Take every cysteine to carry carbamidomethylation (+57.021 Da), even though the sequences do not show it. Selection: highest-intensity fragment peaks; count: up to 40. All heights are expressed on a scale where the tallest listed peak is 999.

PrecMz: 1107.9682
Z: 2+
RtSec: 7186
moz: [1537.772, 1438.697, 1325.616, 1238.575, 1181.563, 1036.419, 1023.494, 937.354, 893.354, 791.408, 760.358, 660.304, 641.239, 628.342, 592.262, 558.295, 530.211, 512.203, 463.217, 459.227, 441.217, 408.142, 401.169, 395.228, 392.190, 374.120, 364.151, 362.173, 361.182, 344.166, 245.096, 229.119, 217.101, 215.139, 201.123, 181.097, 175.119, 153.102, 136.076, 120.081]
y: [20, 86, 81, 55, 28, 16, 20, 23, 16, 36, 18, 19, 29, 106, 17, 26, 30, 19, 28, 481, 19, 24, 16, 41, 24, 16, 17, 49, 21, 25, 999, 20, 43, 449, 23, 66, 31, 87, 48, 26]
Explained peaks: 215.139 (y2); 362.173 (y3); 459.227 (y4); 558.295 (y5); 201.123 (b2); 463.217 (b4); 592.262 (b5); 893.354 (b8); 344.166 (y3-H2O); 395.228 (y4-CH4SO); 441.217 (y4-H2O); 364.151 (TFD internal); 374.120 (DEE internal); 401.169 (N[+0.9840]GLD internal); 408.142 (DEY internal); 120.081 (imm. F); 136.076 (imm. Y)
Top candidate: VTFDEEN[+0.9840]GLDEYDEVPM[+15.9949]PV (high, 85%)
PTMs: deamidation on N7 and oxidation on M17
Molecular formula: C96H139N19O39S
Error: +0.9 ppm
Share of listed intensity explained: 41%
Cleavages seen: 8 of 18
From protein: Band 3 anion transport protein (Slc4a1, P04919)
Location: 911-929
Observed mass: 2213.922 Da

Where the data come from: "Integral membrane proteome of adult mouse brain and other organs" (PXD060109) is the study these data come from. The origin of the sample is Mus musculus. Sample conditions: genotype: wild type; material: spleen; extract: integral membrane fraction (carbonate-extracted); time: adult. The proteins had been digested by trypsin.